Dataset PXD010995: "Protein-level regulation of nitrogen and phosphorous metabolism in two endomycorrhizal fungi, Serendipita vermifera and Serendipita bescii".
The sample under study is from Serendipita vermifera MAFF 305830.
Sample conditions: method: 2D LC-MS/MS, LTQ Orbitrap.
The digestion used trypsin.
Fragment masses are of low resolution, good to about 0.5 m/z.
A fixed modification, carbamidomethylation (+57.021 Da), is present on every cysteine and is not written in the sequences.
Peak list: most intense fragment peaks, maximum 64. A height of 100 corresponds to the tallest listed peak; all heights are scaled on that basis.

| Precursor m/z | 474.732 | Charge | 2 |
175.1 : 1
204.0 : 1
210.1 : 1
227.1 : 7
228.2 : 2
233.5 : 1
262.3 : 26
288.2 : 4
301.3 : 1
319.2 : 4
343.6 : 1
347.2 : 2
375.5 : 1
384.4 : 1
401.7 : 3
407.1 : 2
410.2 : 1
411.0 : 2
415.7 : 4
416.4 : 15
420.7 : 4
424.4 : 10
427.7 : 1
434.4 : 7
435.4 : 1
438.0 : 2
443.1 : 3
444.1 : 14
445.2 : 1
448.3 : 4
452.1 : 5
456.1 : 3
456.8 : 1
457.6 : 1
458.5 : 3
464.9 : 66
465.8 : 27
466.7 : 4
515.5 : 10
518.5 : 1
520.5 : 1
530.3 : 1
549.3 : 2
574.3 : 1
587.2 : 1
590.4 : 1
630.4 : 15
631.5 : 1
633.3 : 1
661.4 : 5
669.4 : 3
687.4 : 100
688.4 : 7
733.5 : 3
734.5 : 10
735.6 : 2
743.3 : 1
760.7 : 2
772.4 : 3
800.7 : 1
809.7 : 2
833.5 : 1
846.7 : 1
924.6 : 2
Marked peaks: 687.4 (y7), 262.3 (b2), 630.4 (y6), 416.4 (b4-H2O), 515.5 (y5), 424.4 (y8^2), 434.4 (b4), 688.4 (y7 13C), 661.4 (b7), 288.2 (y2), 319.2 (b3), 458.5 (y4), 401.7 (y3), 435.4 (b4 13C), 631.5 (y6 13C)
Peptide: TCGN[Deamidated]GGIIR 99%
Modifications: deamidation on N4
Chemical formula: C37H65N13O14S
Theoretical neutral mass: 947.4495 Da
Intensity explained: 51%
Bond coverage: 7 of 8
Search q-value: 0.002
Protein: galacturonan 1,4-alpha-galacturonidase (M408DRAFT_66885, A0A0C2XLR1)
Protein's organism: Serendipita vermifera
Residues the ladder does not order: I8-R9